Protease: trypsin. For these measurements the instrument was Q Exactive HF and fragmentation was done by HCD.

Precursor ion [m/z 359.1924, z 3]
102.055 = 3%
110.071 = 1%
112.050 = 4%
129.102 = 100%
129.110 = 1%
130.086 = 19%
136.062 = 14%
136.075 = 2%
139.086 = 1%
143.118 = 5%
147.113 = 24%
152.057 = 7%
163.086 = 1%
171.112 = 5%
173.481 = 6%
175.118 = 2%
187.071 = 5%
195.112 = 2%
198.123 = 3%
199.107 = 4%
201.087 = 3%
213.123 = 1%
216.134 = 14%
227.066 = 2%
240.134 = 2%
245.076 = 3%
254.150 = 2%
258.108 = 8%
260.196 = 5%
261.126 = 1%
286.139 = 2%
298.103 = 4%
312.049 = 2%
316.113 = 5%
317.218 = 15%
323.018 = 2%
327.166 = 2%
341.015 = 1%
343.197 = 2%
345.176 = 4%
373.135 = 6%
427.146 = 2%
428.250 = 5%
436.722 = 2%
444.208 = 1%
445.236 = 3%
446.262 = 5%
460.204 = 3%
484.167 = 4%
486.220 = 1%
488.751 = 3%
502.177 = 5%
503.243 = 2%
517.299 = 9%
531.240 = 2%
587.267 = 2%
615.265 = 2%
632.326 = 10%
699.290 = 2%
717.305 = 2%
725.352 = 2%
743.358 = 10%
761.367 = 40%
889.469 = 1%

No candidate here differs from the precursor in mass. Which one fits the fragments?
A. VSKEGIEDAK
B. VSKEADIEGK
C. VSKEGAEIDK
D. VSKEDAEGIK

Choice D (VSKEDAEGIK).

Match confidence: confident
Peak annotations: y1 147.113; y2 260.196; y3 317.218; y4 446.262; y5 517.299; y6 632.326; y7 761.367; y8 889.469; y8(2+) 445.236; y9(2+) 488.751; y1-H2O 129.102; y1-NH3 130.086; y4-H2O 428.250; y7-H2O 743.358; y8-NH3(2+) 436.722; internal AEG 258.108; internal EDA-H2O 298.103; internal EDA 316.113; internal SKE-H2O 327.166; internal SKE 345.176; internal DAEG 373.135; internal KEDA 444.208; internal SKED 460.204; imm(E) 102.055